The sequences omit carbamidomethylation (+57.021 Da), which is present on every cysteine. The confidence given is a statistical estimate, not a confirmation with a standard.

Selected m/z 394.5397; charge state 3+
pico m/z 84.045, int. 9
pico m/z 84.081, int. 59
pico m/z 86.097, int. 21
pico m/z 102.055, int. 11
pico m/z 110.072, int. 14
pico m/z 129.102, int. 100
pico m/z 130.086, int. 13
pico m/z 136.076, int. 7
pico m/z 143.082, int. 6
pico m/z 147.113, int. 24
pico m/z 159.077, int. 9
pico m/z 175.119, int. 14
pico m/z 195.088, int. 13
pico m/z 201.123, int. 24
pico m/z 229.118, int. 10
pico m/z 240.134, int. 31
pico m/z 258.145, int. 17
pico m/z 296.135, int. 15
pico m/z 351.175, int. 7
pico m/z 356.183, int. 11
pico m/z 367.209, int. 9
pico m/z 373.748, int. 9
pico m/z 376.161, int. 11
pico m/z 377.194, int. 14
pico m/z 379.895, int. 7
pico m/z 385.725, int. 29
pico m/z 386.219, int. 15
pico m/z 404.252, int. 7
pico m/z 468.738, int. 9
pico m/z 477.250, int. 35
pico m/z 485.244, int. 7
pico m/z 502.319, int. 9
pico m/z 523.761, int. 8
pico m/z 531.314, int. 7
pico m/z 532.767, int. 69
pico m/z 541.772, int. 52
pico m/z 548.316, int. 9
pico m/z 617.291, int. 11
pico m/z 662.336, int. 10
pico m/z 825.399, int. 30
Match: VEKYEEKEK
Reliability: confident, 99%
PTMs: none | Chemical formula: C52H84N12O19 | Error: -0.3 ppm | Explained intensity: 63% | From protein: Bridging integrator 3 (BIN3, Q9NQY0) | Neutral mass: 1180.597 Da
Peaks accounted for:
E-H2O immonium: 84.045
K-NH3 immonium: 84.081
E immonium: 102.055
y1-H2O: 129.102
y1-NH3: 130.086
Y immonium: 136.076
y1: 147.113
a2: 201.123
b2: 229.118
y2-H2O: 258.145
y3: 404.252
y7-NH3++: 468.738
y7++: 477.250
y8-H2O++: 532.767
y8++: 541.772
y5: 662.336
y6: 825.399

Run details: The sample under study is from Homo sapiens. Sample details: material: glioblastoma cell line cells. Fragmentation by HCD.